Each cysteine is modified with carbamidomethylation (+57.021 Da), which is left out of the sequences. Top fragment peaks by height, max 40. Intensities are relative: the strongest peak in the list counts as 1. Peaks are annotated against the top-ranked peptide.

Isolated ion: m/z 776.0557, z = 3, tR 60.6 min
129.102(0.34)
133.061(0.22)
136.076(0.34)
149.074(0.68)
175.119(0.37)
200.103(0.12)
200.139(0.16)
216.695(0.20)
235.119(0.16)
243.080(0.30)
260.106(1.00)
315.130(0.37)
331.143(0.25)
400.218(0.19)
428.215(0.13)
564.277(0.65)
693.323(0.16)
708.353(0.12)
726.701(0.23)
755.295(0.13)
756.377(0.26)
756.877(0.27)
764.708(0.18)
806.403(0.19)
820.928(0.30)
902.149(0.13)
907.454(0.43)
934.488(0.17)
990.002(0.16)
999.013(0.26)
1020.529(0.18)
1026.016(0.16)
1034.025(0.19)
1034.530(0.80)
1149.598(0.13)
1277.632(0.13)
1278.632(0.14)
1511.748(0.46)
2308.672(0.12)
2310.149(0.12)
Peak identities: 175.119 -> y1 +R; 564.277 -> y4 +PYE; 693.323 -> y5 +E; 806.403 -> y6 +L; 907.454 -> y7 +T; 1020.529 -> y8 +L; 1277.632 -> y10 +EQ; 1511.748 -> y12 +PH; 756.377 -> y12++; 1034.025 -> y17++; 260.106 -> b2 +MQ; 331.143 -> b3 +A; 990.002 -> y16-NH3++; 243.080 -> b2-NH3; 200.103 -> int QA; 235.119 -> int PH; 315.130 -> int AEN; 428.215 -> int AENI; 136.076 -> Imm-Y; 756.877 -> y12++ isotope; 1278.632 -> y10 isotope
First choice: MQAENIKPHEQLTLEPYER - very strong
Matched intensity: 57%; Precursor neutral mass: 2325.145 Da; Order taken from the database: M1-Q2, E4-K7, P8-H9, E10-Q11, P16-E18

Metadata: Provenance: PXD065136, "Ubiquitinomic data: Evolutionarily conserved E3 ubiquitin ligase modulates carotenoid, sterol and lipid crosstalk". The sample was obtained from Phaffia rhodozyma. Experimental condition: strain: CBS 6938; genotype: wild type; material: cells; time: 12 h culture; extract: K-ε-GG ubiquitin remnant peptide enrichment. The enzyme used for digestion was trypsin. The fragmentation method was HCD, and the measurements were made on Q Exactive HF-X.